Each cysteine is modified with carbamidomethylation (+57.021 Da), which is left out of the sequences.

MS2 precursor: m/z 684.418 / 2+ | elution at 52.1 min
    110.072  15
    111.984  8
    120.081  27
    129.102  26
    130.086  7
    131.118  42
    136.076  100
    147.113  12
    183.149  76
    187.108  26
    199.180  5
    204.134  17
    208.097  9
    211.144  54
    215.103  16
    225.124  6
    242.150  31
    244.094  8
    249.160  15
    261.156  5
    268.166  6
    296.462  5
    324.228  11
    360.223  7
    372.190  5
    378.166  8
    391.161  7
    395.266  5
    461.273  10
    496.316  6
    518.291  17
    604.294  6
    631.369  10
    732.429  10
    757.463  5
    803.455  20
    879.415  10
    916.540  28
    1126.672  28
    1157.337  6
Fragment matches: y1 = 147.113, y2 = 204.134, y4 = 360.223, y5 = 461.273, y6 = 518.291, y7 = 631.369, y8 = 732.429, y9 = 803.455, y10 = 916.540, y12 = 1126.672, b2 = 242.150, y1-18 = 129.102, y1-17 = 130.086, y2-17 = 187.108, b2-17 = 225.124, PII internal = 324.228, PIIA internal = 395.266
Rank 1: LQPIIATLGTGVGK
Confidence: secure
Elemental formula: C62H110N16O18
Protein match: DNA gyrase subunit B (gyrB, S5ZXM7)
Location: 472-485
Order not fixed by the main ion series: L1-Q2, P3-I4, G11-V12

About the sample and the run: Experimental condition: organism: Treponema pedis; material: cell pellet. The digestion used trypsin. Spectra from Q Exactive.